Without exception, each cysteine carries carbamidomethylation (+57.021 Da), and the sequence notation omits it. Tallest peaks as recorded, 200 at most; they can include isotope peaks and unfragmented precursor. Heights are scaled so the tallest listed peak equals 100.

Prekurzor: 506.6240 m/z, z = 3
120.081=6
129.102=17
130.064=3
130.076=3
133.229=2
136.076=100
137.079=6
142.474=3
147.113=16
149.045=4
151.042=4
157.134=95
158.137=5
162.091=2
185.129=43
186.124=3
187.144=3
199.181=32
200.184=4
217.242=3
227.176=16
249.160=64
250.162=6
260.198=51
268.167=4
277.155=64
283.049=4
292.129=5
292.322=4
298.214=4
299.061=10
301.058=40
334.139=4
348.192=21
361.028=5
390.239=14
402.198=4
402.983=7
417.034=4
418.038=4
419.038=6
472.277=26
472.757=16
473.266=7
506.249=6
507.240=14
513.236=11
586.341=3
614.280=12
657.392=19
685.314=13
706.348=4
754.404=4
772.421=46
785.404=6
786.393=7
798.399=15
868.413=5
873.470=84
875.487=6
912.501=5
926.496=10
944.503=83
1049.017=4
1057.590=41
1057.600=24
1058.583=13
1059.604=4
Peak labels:
m/z 129.10: y(1)-H2O
m/z 136.08: imm. Y
m/z 137.08: imm. Y isotope
m/z 147.11: y(1)
m/z 157.13: a(2)
m/z 158.14: a(2) isotope
m/z 185.13: b(2)
m/z 186.12: internal GK
m/z 199.18: internal LI-CO
m/z 200.18: internal LI-CO isotope
m/z 227.18: internal LI
m/z 249.16: internal LY-CO
m/z 250.16: internal LY-CO isotope
m/z 260.20: y(2)
m/z 277.16: internal LY
m/z 298.21: internal LIA
m/z 348.19: b(3)
m/z 390.24: internal LYL
m/z 402.20: internal TN(+0.98)GK
m/z 472.28: y(4)
m/z 472.76: y(9) 2+
m/z 657.39: y(6)
m/z 754.40: y(7)-H2O
m/z 772.42: y(7)
m/z 873.47: y(8)
m/z 926.50: y(9)-H2O
m/z 944.50: y(9)
m/z 1057.59: y(10)
What it could be:
  ALYLIATN(+0.98)GKPDIK: secure, 99%
Molecular formula: C70H116N16O21
Theoretical neutral mass: 1516.8501 Da
Intensity explained: 75%
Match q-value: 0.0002
Observed mass: 1516.850 Da

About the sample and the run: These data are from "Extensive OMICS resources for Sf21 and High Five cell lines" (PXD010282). Organisms in this study: Spodoptera frugiperda and Trichoplusia ni. Conditions of this sample: strain: High Five; material: cells; extract: tryptic peptides, high pH reversed-phase prefractionated; method: MaxQuant Andromeda peak list, HCD FTMS. The sample was digested using trypsin. Processing: isotope clusters collapsed and converted to charge 1; other peaks left as measured.